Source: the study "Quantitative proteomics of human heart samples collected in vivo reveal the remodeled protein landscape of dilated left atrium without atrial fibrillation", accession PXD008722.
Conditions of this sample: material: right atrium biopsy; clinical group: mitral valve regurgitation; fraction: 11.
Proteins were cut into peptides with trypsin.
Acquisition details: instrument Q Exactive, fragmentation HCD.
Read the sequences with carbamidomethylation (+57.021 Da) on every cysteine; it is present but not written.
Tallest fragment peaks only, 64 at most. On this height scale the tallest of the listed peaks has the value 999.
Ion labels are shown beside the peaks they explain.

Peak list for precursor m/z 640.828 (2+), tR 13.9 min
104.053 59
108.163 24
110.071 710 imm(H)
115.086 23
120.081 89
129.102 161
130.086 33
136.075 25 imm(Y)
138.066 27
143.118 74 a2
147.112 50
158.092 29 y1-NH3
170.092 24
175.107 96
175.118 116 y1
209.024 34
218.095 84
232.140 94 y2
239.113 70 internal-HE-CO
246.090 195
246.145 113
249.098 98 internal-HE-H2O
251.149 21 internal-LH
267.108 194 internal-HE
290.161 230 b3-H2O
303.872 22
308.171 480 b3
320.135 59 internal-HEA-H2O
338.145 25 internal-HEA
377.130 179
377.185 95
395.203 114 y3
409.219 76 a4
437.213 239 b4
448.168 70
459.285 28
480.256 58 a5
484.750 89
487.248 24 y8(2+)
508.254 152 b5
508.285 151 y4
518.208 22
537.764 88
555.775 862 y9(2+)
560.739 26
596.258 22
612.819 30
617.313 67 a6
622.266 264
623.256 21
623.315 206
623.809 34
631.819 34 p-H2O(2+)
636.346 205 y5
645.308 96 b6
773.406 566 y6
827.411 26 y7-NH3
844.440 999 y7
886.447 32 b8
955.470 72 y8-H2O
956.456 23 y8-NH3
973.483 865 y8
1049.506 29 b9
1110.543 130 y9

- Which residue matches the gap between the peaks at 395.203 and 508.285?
  The distance between the peaks is 113.082, which fits the residue mass of leucine or isoleucine (L/I), 113.084.

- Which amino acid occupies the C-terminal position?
  R, arginine.

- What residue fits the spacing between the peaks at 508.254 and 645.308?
  Measured gap 137.054 versus residue mass 137.059: a match to histidine (H).

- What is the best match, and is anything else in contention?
  GLHEAHQLYGR
Certainty: high, 99%

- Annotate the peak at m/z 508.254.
  The ion at m/z 508.254 is b5, corresponding to the first 5 residues (GLHEA), charge 1+.

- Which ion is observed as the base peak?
  The ion at m/z 844.440 is y7, corresponding to the last 7 residues (AHQLYGR), charge 1+.

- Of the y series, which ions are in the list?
  y1, y2, y3, y4, y5, y6, y7, y8 and y9.

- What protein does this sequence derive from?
  Glutathione hydrolase 7 (GGT7, Q9UJ14), residues 238 to 248.